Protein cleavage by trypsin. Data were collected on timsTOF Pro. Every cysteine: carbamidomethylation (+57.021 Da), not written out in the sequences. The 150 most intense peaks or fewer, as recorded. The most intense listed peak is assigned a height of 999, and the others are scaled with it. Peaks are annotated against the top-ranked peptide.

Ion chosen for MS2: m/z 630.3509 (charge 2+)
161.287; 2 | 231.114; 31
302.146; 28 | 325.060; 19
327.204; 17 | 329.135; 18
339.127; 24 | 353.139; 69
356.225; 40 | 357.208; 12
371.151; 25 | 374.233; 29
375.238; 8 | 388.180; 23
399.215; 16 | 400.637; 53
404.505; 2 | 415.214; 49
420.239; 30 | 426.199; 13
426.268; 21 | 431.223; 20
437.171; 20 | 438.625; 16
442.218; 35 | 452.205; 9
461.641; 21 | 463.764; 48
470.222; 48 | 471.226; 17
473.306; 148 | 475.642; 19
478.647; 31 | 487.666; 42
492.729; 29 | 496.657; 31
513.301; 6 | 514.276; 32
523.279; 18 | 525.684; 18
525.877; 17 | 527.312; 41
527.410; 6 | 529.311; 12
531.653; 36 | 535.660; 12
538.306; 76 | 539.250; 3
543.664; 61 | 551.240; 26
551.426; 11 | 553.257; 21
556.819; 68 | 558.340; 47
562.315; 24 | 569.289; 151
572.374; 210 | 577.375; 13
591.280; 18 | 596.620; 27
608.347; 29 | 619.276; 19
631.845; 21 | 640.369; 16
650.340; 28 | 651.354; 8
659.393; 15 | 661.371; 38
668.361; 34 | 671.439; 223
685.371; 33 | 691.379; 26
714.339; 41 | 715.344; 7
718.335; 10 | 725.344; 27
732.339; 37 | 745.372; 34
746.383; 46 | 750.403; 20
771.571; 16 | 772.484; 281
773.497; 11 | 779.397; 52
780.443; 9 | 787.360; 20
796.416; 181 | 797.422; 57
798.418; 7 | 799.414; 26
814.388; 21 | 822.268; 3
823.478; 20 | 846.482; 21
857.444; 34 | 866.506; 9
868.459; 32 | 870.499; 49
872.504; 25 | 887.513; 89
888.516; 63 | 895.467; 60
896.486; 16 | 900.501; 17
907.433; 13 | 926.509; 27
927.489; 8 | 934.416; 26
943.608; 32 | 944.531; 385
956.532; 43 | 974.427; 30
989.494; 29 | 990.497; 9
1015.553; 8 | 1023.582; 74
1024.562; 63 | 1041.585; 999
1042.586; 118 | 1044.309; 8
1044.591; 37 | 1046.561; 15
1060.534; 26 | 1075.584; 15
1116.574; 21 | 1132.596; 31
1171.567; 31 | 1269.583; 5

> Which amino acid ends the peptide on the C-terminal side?
Lysine (K).

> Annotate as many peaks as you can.
- 356.225: y3-H2O
- 357.208: y3-NH3
- 371.151: PGDT internal
- 374.233: y3
- 375.238: y3 13C
- 415.214: DTVV internal
- 426.268: VVVQ internal
- 463.764: y9-H2O^2
- 470.222: PGDTV internal
- 471.226: PGDTV internal 13C
- 473.306: y4
- 556.819: y11^2
- 569.289: PGDTVV internal
- 572.374: y5
- 671.439: y6
- 772.484: y7
- 868.459: b9-H2O
- 870.499: y8-NH3
- 887.513: y8
- 888.516: y8 13C
- 926.509: y9-H2O
- 944.531: y9
- 1023.582: y10-H2O
- 1024.562: y10-NH3
- 1041.585: y10
- 1042.586: y10 13C

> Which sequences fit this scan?
FAPGDTVVVQVK - 99%